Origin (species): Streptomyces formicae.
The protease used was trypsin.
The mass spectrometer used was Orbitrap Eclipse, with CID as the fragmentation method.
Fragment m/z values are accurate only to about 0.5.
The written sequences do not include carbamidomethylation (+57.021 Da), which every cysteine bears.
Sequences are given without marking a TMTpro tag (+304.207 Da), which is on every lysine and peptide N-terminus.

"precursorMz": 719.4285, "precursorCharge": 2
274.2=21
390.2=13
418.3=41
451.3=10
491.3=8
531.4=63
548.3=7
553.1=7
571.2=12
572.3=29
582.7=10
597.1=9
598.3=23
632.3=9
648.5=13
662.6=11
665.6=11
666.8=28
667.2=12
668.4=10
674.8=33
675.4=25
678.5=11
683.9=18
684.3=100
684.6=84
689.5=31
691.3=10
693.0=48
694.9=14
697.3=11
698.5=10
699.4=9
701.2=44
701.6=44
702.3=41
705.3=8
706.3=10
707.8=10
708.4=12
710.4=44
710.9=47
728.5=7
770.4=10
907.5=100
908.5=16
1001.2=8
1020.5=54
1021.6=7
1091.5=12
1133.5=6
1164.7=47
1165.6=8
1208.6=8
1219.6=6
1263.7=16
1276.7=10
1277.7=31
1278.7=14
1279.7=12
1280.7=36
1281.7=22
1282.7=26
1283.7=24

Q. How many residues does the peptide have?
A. The peptide has 11 residues.

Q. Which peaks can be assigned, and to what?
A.
mz,ion
274.2,y2
668.4,y6
907.5,y9
1020.5,y10
418.3,b1
531.4,b2
699.4,b4
1164.7,b9
1263.7,b10
390.2,a1
710.9,p-H2O++
908.5,y9 iso1
1021.6,y10 iso1
1165.6,b9 iso1

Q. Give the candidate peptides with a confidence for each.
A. LLPAAHGAEVR
Estimated confidence: 0.99
Other candidates: none found

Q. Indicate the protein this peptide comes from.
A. Phytoene desaturase, pro-zeta-carotene producing (KY5_7135, A0A291QL15), residues 384 to 394.